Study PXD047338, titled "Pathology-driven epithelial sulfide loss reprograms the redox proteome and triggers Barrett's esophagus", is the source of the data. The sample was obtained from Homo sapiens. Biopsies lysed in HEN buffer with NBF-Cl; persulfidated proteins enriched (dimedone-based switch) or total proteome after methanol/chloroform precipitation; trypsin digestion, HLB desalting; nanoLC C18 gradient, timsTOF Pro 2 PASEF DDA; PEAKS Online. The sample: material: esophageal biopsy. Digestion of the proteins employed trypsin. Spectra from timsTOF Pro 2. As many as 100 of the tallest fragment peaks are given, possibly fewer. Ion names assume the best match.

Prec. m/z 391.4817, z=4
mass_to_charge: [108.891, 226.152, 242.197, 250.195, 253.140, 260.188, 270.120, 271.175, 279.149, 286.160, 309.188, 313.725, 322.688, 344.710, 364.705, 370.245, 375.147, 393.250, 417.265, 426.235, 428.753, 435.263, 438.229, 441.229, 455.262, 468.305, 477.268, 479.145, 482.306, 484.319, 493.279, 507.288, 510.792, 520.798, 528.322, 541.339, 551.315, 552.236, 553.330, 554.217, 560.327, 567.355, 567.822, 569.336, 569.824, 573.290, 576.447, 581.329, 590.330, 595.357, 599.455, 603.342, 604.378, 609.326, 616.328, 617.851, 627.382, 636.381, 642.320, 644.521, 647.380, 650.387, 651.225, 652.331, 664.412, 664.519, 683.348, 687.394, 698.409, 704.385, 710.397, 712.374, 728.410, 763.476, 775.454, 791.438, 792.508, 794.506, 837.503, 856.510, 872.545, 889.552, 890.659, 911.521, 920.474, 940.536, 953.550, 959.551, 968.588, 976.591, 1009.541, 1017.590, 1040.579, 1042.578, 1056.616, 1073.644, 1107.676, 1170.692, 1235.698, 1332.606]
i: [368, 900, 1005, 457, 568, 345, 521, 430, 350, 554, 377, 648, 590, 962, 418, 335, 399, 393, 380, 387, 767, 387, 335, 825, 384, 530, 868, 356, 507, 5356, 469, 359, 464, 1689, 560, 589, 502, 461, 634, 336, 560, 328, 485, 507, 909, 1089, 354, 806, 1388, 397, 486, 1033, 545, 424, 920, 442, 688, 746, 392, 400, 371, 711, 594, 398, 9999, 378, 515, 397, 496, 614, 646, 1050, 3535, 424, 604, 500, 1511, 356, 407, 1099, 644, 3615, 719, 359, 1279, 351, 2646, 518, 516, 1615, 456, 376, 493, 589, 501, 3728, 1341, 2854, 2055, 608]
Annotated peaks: 484.319 y4, 728.410 y6, 364.705 y6²⁺, 856.510 y7, 428.753 y7²⁺, 953.550 y8, 1040.579 y9, 520.798 y9²⁺, 569.336 y10²⁺, 617.851 y11²⁺, 271.175 y2-NH3, 370.245 y3-NH3, 567.355 y5-CH4SO, 664.412 y6-CH4SO, 792.508 y7-CH4SO, 889.552 y8-CH4SO, 976.591 y9-CH4SO, 1073.644 y10-CH4SO, 560.327 y10-H2O²⁺, 1170.692 y11-CH4SO, 609.326 y11-NH3²⁺, 507.288 internal-PPSPK
Putative IDs:
1) ISKPPSPKPM(ox)PVIR: very strong, 99%
Modified residues: oxidation on M10; Molecular formula: C71H123N19O18S; Cleavages seen: 7 of 13; Organism: Homo sapiens